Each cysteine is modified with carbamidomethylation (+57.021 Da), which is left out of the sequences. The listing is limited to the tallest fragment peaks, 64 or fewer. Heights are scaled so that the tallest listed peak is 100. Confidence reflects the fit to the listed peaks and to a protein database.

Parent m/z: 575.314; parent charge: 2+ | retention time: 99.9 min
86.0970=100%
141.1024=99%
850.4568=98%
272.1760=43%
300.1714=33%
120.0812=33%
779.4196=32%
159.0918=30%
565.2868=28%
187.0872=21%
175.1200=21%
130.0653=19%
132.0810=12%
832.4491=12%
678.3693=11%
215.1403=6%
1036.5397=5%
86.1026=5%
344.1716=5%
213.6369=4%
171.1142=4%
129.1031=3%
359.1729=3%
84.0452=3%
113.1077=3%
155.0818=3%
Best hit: LWATLGFWR
Match probability: 0.99
PTMs: none; Monoisotopic mass: 1148.6131 Da; Intensity explained: 73%; Cleavages seen: 6 of 8; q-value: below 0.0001; Residues whose order the peaks leave open: G6-W8
Fragment annotation: L/I immonium at 86.0970, F immonium at 120.0812, W immonium at 159.0918, internal LG at 171.1142, y1 at 175.1200, internal TL at 215.1403, a2 at 272.1760, b2 at 300.1714, y2-NH3 at 344.1716, internal WAT at 359.1729, y4 at 565.2868, y5 at 678.3693, y6 at 779.4196, y7-H2O at 832.4491, y7 at 850.4568, y8 at 1036.5397

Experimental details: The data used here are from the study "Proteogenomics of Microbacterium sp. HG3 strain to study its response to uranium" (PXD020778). The origin of the sample is Microbacterium sp. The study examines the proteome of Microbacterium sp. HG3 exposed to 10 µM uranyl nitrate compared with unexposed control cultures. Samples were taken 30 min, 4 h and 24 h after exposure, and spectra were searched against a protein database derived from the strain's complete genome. The protease here was trypsin. Data acquired on Q Exactive HF.